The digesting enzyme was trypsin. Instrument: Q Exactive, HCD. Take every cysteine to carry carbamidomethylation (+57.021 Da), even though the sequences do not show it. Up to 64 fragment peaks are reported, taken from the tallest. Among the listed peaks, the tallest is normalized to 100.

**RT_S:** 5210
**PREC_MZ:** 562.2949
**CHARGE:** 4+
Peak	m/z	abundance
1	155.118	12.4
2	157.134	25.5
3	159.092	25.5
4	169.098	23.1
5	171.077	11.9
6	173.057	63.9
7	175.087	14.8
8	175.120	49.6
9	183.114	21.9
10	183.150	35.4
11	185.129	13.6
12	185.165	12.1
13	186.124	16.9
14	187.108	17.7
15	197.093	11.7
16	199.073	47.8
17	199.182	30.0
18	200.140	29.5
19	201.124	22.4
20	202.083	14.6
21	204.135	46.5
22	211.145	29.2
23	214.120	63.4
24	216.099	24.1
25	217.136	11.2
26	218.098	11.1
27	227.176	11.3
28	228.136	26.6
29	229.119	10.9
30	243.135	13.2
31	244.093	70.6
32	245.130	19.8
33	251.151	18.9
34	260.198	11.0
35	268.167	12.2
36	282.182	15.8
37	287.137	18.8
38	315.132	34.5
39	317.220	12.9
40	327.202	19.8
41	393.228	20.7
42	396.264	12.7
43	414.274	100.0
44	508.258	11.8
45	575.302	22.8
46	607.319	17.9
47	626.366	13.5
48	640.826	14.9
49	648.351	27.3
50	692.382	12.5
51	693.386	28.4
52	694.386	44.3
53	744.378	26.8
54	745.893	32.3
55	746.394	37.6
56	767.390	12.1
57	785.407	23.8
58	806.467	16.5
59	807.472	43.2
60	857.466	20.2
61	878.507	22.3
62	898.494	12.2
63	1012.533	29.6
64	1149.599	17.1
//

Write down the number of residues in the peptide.
A total of 19 residues.

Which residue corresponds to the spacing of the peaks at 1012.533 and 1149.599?
A residue mass of 137.059, that of histidine (H), matches the observed gap of 137.066.

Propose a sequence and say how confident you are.
VNLLNSDPIMHNLHSWSIR
Conf.: 0.99
Next best: none close

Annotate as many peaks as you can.
y1+ (175.120), y5+ (648.351), y6+ (785.407), y7+ (898.494), y8+ (1012.533), y9+ (1149.599), y9++ (575.302), y10++ (640.826), y12++ (745.893), b2+ (214.120), b3+ (327.202), b2-NH3+ (197.093), a2+ (186.124), Imm-W (159.092), y12++ isotope (746.394)

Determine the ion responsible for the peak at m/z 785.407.
Ion: y6+. m/z: 785.407. Corresponds to the last 6 residues (HSWSIR), charge 1+.

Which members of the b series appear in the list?
b2 and b3.

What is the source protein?
Rhamnogalacturonan lyase domain-containing protein (kustd1713, Q1PZE4, Kuenenia stuttgartiensis), residues 136 to 154; the same sequence is also encoded elsewhere (other genes: 1).